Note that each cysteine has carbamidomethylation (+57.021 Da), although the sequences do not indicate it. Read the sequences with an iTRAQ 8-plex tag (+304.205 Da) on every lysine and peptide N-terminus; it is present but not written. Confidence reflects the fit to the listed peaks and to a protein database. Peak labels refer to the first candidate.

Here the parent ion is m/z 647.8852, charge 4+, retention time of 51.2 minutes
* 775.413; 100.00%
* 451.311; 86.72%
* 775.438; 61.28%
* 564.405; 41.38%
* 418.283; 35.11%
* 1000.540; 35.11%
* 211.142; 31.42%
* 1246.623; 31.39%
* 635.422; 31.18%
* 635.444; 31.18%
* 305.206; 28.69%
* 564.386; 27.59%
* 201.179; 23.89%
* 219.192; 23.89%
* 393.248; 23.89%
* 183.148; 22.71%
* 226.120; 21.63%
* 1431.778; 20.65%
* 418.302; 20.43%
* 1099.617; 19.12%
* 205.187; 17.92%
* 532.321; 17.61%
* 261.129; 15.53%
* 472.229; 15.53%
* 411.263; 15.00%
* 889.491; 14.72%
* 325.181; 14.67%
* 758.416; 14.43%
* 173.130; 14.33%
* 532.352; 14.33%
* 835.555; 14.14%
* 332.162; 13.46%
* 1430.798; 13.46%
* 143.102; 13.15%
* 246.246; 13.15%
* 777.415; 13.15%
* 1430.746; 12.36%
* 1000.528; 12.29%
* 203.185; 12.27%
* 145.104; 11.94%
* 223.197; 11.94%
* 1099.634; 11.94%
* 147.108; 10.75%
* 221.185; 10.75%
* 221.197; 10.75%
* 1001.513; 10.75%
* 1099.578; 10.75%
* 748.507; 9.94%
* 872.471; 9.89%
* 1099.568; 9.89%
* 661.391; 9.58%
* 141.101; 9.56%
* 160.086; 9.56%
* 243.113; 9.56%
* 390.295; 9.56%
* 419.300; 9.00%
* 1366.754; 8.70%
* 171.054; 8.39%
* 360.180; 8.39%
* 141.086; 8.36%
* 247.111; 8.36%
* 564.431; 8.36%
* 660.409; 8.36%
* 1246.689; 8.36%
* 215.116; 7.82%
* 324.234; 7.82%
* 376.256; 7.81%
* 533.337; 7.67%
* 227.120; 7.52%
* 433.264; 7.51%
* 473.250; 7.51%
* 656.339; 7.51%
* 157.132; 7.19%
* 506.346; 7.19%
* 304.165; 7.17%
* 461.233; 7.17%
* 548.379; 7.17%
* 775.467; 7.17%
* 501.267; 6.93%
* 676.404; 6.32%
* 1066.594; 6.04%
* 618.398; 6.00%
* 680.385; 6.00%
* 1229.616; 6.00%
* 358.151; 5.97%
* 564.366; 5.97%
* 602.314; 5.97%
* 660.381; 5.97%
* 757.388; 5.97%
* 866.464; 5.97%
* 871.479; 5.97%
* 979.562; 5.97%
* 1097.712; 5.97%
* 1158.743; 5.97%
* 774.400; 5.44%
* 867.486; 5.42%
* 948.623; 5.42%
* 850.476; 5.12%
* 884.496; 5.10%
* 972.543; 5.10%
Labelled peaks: y1 +K = 451.311, y2 +L = 564.405, y3 +A = 635.444, y5 +SI = 835.555, y5 2+ = 418.283, y6 +I = 948.623, b1 +I = 418.302, b3 +NQ = 660.409, b4 +D = 775.413, b5 +P = 872.471, b6 +Q = 1000.540, b7 +V = 1099.617, b8 +M[Oxidation] = 1246.623, b10 +LA = 1430.746, b8-NH3 = 1229.616, a1 = 390.295, a6 = 972.543, int. M[Oxidation]LA = 332.162, int. PLIS = 411.263
Possible identities:
  INQDPQVM[Oxidation]LAPLISIALK [0.99]
Molecular formula: C103[13C]14H202N28[15N]2O32S
Monoisotopic mass: 2587.5233 Da
Precursor mass error: -4.5 ppm
Intensity explained: 34%
Taxon: Mus musculus
Observed mass: 2587.512 Da
Stretches of unproven order: N2-Q3, L9-A10, P11-L12, S14-I15

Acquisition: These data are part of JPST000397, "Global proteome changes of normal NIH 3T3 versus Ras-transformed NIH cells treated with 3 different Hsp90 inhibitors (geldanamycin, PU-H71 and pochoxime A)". Origin (species): Mus musculus. Conditions of this sample: material: cultured fibroblast cells; time: 24 h treatment; medium: DMEM with 10% fetal bovine serum; mixed in run: normal NIH-3T3 and Ras-transformed NIH-3T3 cells treated with vehicle (DMSO), geldanamycin, PU-H71 or pochoxime A. Cleaved with trypsin. The instrument in this experiment was TripleTOF 5600.